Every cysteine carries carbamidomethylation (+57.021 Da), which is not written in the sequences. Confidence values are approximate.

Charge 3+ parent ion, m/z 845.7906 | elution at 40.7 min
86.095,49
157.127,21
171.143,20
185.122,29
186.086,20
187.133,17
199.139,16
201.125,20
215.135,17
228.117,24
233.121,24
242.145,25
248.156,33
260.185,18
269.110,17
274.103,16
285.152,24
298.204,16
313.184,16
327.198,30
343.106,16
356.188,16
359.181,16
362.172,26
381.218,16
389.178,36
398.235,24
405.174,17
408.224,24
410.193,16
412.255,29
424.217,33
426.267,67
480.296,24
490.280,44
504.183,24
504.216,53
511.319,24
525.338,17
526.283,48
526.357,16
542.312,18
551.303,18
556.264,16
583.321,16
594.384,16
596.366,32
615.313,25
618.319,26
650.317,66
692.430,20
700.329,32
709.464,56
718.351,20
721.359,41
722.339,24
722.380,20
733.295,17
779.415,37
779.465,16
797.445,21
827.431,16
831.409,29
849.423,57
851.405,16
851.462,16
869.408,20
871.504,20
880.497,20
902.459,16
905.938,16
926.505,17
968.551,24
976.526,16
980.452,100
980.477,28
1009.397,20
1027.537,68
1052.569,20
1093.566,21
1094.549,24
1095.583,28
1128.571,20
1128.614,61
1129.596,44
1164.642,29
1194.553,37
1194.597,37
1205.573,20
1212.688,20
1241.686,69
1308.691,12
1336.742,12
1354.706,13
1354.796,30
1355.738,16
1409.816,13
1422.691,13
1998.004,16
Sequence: VVINVALP(ox)YQDLTIMQACLETK [probable]
PTMs: oxidation on P8
Molecular formula: C112H187N27O35S2
Mass error: +14.8 ppm
Explained intensity: 35%
Measured neutral mass: 2534.350 Da
Peak labels: [(86.095, "Imm-L/I"), (171.143, "a2+"), (199.139, "b2+"), (248.156, "y2+"), (285.152, "int NVA"), (327.198, "int VIN"), (359.181, "y3-H2O+"), (398.235, "int INVA"), (405.174, "int P(ox)YQ"), (426.267, "b4+"), (490.280, "y4+"), (504.216, "int CLET"), (525.338, "b5+"), (596.366, "b6+"), (650.317, "y5+"), (692.430, "b7-NH3+"), (709.464, "b7+"), (721.359, "y6+"), (831.409, "y7-H2O+"), (849.423, "y7+"), (968.551, "b9-NH3+"), (980.452, "y8+"), (1093.566, "y9+"), (1095.583, "b10-H2O+"), (1194.597, "y10+"), (1422.691, "y12+")]

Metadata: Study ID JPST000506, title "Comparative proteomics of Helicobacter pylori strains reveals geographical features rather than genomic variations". Protein cleavage by trypsin.